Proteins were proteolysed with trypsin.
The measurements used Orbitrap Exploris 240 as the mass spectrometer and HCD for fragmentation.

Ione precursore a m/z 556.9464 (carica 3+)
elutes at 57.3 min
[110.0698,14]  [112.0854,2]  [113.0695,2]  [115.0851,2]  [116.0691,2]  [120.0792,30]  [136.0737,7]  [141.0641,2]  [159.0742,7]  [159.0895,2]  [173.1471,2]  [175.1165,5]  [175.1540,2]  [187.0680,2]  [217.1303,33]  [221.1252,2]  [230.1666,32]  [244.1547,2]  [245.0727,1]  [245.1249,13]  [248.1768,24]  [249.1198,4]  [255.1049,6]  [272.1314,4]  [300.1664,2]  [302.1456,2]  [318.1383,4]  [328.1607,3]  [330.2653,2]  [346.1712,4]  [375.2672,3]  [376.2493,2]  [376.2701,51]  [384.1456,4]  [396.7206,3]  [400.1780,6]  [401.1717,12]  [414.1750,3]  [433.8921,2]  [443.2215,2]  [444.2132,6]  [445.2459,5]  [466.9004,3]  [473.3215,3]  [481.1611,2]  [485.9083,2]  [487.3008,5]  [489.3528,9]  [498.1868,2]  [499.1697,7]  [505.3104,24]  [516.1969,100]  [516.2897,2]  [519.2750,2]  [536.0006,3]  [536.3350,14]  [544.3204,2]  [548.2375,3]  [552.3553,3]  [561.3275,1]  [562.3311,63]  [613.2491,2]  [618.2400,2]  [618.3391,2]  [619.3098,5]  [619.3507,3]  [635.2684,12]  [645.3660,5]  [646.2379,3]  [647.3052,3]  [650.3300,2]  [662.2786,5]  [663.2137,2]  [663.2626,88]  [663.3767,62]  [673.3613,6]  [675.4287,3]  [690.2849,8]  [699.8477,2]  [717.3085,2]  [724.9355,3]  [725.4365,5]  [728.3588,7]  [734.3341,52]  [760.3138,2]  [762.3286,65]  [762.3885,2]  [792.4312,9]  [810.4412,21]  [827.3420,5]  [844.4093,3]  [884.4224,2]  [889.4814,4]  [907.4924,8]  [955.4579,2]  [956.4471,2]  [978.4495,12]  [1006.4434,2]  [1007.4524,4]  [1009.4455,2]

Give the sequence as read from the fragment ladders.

Neutral precursor mass: 1667.817 Da, from m/z 556.9464 at charge 3+.

The y ions, taken from the C-terminus, build up from water plus a proton (19.018):
y1 376.2701: +357.2523 = K(+229.16)
y2 505.3104: +129.0403 = E
y3 562.3311: +57.0207 = G
y4 663.3767: +101.0456 = T
y5 810.4412: +147.0645 = F
y6 907.4924: +97.0512 = P
Gap from the last y ion to MH+: 761.33 = an unassigned stretch

b-ion ladder, read starting at the N-terminus, from a single proton (1.007):
b2 272.1314: +271.1241 = perhaps D + R (order unknown)
b3 401.1717: +129.0403 = E
b4 516.1969: +115.0252 = D
b5 663.2626: +147.0657 = F
b6 762.3286: +99.0660 = V
b8 1006.4434: +244.1148 = perhaps F + P, or L/I + M (order unknown)

Result: <gap 271.1241>EDFVPFTGEK(tmt), incomplete where a mass is shown.

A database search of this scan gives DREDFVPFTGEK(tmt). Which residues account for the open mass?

271.1241 = DR (calculated 271.128)
The peptide's calculated mass is 1667.836 Da.

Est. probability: 0.99
Peaks accounted for: 112.0854 [immonium R-NH3] | 120.0792 [immonium F] | 141.0641 [internal-TG-H2O] | 159.0742 [internal-TG] | 187.0680 [internal-GE] | 217.1303 [internal-PF-CO] | 221.1252 [internal-FT-CO] | 230.1666 [tag ion] | 244.1547 [y2-H2O^2] | 245.0727 [internal-ED] | 245.1249 [internal-PF] | 249.1198 [internal-FT] | 255.1049 [b2-NH3] | 272.1314 [b2] | 328.1607 [internal-PFT-H2O] | 346.1712 [internal-PFT] | 376.2701 [y1] | 384.1456 [b3-NH3] | 396.7206 [y5-H2O^2] | 401.1717 [b3] | 445.2459 [y6-H2O^2] | 487.3008 [y2-H2O] | 498.1868 [b4-H2O] | 499.1697 [b4-NH3] | 505.3104 [y2] | 516.1969 [b4] | 544.3204 [y3-H2O] | 548.2375 [internal-REDF] | 562.3311 [y3] | 635.2684 [a5] | 645.3660 [y4-H2O] | 646.2379 [b5-NH3] | 663.2626 [b5] | 663.3767 [y4] | 734.3341 [a6] | 762.3286 [b6] | 792.4312 [y5-H2O] | 810.4412 [y5] | 889.4814 [y6-H2O] | 907.4924 [y6] | 978.4495 [a8] | 1006.4434 [b8]